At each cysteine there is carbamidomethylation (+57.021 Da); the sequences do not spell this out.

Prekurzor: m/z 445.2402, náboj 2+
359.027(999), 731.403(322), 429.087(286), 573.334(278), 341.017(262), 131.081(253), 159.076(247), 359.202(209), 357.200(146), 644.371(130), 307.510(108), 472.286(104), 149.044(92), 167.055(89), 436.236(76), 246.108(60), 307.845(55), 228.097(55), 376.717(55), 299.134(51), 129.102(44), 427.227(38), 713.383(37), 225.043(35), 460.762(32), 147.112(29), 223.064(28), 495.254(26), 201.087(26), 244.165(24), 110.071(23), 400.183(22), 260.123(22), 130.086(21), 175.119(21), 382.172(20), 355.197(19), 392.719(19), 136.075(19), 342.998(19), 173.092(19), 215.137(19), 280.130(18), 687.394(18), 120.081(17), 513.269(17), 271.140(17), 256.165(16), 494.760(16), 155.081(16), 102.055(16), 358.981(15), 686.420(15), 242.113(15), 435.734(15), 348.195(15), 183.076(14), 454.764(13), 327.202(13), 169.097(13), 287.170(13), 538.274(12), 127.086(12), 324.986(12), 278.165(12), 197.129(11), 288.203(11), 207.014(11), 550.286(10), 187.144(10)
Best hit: SASATLPSR (confidence 99%)
PTMs: none; Molecular formula: C36H64N12O14; Theoretical neutral mass: 888.4665 Da; Precursor mass error: -0.7 ppm; Intensity explained: 44%; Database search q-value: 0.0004; Protein's organism: Mus musculus; Residues whose order the peaks leave open: S1-A2, P7-S8
Assignments: y7 at 731.403; y5 at 573.334; a2 at 131.081; b2 at 159.076; y3 at 359.202; y7-H2O 2+ at 357.200; y6 at 644.371; y4 at 472.286; parent-H2O 2+ at 436.236; b3 at 246.108; b3-H2O at 228.097; b4-H2O at 299.134; b5-H2O at 400.183; int SAT at 260.123; y1 at 175.119; y8-H2O 2+ at 392.719; int AT at 173.092; int TL at 215.137; b6-H2O at 513.269; int AT-H2O at 155.081; int SAT-H2O at 242.113; y5 2+ at 287.170; y5-H2O 2+ at 278.165; int TL-H2O at 197.129; int TL-CO at 187.144

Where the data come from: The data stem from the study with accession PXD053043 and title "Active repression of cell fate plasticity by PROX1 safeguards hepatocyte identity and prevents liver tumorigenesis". Taxon: Mus musculus. Sample details: strain: C57BL/6N; extract: nuclear lysate immunoprecipitation. The digestion used trypsin. Mass spectrometer: Orbitrap Exploris 480. Fragmentation method: HCD.